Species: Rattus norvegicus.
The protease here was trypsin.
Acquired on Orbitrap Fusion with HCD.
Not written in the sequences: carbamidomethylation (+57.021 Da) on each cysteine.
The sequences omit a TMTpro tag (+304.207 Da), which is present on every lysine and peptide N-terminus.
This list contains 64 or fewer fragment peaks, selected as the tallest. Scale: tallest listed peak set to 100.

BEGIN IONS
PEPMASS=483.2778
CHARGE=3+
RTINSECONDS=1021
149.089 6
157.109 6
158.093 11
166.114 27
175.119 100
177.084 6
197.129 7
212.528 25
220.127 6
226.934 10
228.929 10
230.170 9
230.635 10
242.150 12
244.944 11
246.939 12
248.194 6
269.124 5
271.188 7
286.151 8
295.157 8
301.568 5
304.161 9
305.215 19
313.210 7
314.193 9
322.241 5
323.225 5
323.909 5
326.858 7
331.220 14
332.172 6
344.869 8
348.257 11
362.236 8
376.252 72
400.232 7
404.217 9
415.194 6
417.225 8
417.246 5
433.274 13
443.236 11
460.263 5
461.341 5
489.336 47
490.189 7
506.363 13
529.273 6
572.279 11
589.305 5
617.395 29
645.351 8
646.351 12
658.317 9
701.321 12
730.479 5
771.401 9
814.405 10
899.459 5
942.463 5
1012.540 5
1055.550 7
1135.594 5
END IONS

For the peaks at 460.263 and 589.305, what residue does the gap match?
Gap 129.042: glutamate (E), residue mass 129.043.

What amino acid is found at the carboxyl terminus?
Residue: arginine (R).

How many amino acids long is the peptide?
Residue count: 9.

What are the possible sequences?
ALQLEEERR
How sure: high, 99%

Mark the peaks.
y1	175.119
b1	376.252
b2	489.336
b3	617.395
y2^2	166.114
cleaved tag	305.215
y2	331.220
y5-NH3	701.321
internal-LQ	242.150
y4-NH3	572.279
a1	348.257
y1-NH3	158.093
y3-NH3	443.236
y3^2	230.635
y6-NH3	814.405
y2-NH3	314.193
y4-H2O^2	286.151
y4^2	295.157
y2-H2O	313.210
y8-NH3	1055.550
y1-H2O	157.109
internal-EER	415.194
y7-NH3	942.463
y3	460.263
y4	589.305
a2	461.341
b4	730.479

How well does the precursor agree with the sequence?
With a calculated m/z of 483.2778, the error comes to 0.0 ppm.